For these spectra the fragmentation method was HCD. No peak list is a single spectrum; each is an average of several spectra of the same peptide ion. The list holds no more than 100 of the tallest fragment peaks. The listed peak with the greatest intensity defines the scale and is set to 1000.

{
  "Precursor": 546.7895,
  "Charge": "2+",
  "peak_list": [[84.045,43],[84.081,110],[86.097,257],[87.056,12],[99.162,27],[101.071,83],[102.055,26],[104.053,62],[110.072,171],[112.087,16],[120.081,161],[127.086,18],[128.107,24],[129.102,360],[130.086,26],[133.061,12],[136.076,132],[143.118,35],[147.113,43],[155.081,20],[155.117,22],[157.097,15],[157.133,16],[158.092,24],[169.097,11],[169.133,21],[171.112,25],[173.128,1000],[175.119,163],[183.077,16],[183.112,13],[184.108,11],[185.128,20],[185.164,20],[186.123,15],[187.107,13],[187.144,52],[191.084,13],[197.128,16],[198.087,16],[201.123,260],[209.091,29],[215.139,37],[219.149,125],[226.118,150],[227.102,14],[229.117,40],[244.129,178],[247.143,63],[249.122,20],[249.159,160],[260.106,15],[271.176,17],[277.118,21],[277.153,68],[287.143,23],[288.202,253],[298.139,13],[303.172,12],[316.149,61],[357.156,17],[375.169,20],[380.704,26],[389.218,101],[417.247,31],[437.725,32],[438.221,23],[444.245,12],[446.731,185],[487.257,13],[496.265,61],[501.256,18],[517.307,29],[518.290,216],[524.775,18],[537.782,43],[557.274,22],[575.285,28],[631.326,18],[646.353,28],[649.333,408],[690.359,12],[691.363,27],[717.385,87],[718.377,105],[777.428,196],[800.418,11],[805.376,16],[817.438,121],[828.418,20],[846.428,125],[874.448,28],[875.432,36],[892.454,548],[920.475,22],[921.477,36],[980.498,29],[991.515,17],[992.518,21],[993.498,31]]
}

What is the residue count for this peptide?
Peptide length = 9 residues.

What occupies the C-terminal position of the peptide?
It is arginine (R).

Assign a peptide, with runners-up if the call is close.
TVDKMTELR
How sure: 99%

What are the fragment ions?
immonium E-18: 84.045
immonium K-17: 84.081
immonium L/I: 86.097
immonium E: 102.055
immonium M: 104.053
immonium R-17: 112.087
y1-17: 158.092
a2: 173.128
y1: 175.119
b2-18: 183.112
b2: 201.123
int(DK): 244.129
y2-17: 271.176
y2: 288.202
b3-18: 298.139
b3: 316.149
int(DKM): 375.169
y6-17^2+: 380.704
y6^2+: 389.218
y3: 417.247
y7-18^2+: 437.725
y7-17^2+: 438.221
b4: 444.245
y7^2+: 446.731
y8-18^2+: 487.257
y8^2+: 496.265
y4: 518.290
prec-18^2+: 537.782
b5-18: 557.274
b5: 575.285
y5-18: 631.326
y5: 649.333
y6: 777.428
b7: 805.376
y7-18: 874.448
y7-17: 875.432
y7: 892.454
y8: 991.515